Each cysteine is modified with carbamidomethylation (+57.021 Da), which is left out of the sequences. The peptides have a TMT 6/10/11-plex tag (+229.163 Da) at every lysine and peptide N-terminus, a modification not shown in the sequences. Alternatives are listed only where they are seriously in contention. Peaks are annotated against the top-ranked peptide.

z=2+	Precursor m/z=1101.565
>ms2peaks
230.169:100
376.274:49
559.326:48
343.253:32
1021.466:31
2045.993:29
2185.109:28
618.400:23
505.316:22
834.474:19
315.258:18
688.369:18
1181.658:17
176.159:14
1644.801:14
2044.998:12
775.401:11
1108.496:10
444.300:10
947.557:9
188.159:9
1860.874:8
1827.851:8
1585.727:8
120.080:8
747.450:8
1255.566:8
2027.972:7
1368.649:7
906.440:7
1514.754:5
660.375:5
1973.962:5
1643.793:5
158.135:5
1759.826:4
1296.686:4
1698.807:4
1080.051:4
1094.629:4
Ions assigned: 376.274 is y1 | 505.316 is y2 | 618.400 is y3 | 834.474 is y5 | 947.557 is y6 | 1094.629 is y7 | 1181.658 is y8 | 1296.686 is y9 | 1514.754 is y11 | 1643.793 is y12 | 343.253 is b1 | 444.300 is b2 | 559.326 is b3 | 688.369 is b4 | 775.401 is b5 | 906.440 is b6 | 1021.466 is b7 | 1108.496 is b8 | 1255.566 is b9 | 1368.649 is b10 | 315.258 is a1 | 660.375 is a4 | 120.080 is imm(F) | 230.169 is tag ion
Peptide matches:
* LTDESMDSFLSELEK [high, 99%]
Formula: C90[13C]8H158N18[15N]2O34S
Cleavages seen: 13 of 14
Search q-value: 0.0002
Protein match: Protein FAM91A1 (NEMVEDRAFT_v1g160479, A7RMC1)
Protein's organism: Nematostella vectensis
Precursor neutral mass: 2201.115 Da
Residues the ladder does not order: S11-E12

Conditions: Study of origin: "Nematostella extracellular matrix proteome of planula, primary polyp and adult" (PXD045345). Species of origin: Nematostella vectensis. Sample details: material: decellularized mesoglea (extracellular matrix). Protease used: trypsin. Instrument used: Q Exactive.